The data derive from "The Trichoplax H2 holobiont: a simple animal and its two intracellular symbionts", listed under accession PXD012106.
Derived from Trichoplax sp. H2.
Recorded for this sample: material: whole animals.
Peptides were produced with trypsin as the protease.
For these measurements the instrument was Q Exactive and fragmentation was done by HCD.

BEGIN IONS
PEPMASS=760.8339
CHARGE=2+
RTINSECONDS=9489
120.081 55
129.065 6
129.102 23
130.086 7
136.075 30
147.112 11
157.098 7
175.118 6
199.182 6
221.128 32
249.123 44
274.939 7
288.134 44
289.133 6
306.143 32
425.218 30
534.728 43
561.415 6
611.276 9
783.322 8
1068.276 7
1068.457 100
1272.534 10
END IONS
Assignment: FTGFPTSGDEGSYR, probability 99%
Mods: none
Molecular formula: C67H93N17O24
Error: -3.1 ppm
Explained intensity: 84%
Order not shown by the fragments: F1-T2, P5-S7, G8-D9, E10-G11, S12-Y13
Annotated peaks:
ion	m/z
imm. F	120.081
imm. Y	136.075
y1	175.118
a2	221.128
b2	249.123
b3-H2O	288.134
b3	306.143
y3	425.218
y10 2+	534.728
y5	611.276
y7	783.322
y10	1068.457
y12	1272.534